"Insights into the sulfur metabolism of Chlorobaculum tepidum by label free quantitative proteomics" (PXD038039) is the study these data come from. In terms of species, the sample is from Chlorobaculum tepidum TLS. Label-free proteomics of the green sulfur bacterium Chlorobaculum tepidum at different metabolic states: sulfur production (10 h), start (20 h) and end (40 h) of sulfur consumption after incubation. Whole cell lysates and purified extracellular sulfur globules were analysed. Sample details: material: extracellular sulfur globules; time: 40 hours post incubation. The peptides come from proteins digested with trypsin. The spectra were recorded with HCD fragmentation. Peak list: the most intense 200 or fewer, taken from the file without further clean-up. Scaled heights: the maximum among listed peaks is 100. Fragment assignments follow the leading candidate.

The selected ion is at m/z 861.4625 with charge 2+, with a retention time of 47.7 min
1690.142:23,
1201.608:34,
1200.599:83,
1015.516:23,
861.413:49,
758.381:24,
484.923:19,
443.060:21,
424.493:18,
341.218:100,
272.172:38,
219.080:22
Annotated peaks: 272.172 = y2, 758.381 = y7, 1015.516 = y10, 1200.599 = y12, 1201.608 = y12 M+1
Candidate: [-17.0265]-QLALIGQSGLQATGEPR - 90%
Elemental formula: C74H124N22O25 | Theoretical neutral mass: 1720.9108 Da | Error: -0.2 ppm | Matched intensity: 44% | Cleavages seen: 4 of 16 | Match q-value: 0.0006 | Measured neutral mass: 1720.910 Da | Residues whose order the peaks leave open: Q1-I5, G6-Q7, S8-L10, Q11-E15, P16-R17